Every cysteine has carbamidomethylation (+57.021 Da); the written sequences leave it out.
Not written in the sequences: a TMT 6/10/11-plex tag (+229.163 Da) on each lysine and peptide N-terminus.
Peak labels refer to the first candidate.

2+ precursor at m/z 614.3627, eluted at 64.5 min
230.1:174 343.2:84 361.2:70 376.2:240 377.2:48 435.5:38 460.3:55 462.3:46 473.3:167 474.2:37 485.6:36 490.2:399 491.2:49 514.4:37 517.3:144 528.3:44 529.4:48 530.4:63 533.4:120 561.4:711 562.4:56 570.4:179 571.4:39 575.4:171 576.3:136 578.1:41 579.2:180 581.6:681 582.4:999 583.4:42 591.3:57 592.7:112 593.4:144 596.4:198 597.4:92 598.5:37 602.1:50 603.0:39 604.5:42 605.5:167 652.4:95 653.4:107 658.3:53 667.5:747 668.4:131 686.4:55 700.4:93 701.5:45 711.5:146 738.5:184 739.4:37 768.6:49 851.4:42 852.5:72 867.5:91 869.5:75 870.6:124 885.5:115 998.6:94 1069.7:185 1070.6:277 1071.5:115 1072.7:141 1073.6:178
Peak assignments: 376.2 y1 +K; 473.3 y2 +P; 570.4 y3 +P; 667.5 y4 +P; 738.5 y5 +A; 867.5 y6 +E; 361.2 b1 +M; 490.2 b2 +E; 561.4 b3 +A; 658.3 b4 +P; 852.5 b6 +PP; 462.3 a2; 533.4 a3; 605.5 precursor-18^2+; 377.2 y1 iso1; 474.2 y2 iso1; 491.2 b2 iso1; 562.4 b3 iso1; 571.4 y3 iso1; 668.4 y4 iso1; 739.4 y5 iso1
Rank 1: MEAPPPK [0.99]
Mods: only the fixed ones | Formula: C50[13C]8H96N10[15N]2O14S | Intensity explained: 39% | Protein match: Titin (Ttn, A2ASS6) | Position in protein: 10985-10991 | Species: Mus musculus | Precursor neutral mass: 1226.711 Da | Order not fixed by the main ion series: none

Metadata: The specimen is from Mus musculus. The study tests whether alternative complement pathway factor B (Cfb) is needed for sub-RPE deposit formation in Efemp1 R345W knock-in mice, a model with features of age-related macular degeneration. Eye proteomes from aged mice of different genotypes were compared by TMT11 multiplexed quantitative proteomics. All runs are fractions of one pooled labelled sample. The enzyme used for digestion was trypsin. Spectra were recorded on Orbitrap Fusion Lumos using CID fragmentation. Low-resolution MS/MS; allow 0.5 m/z on fragment masses.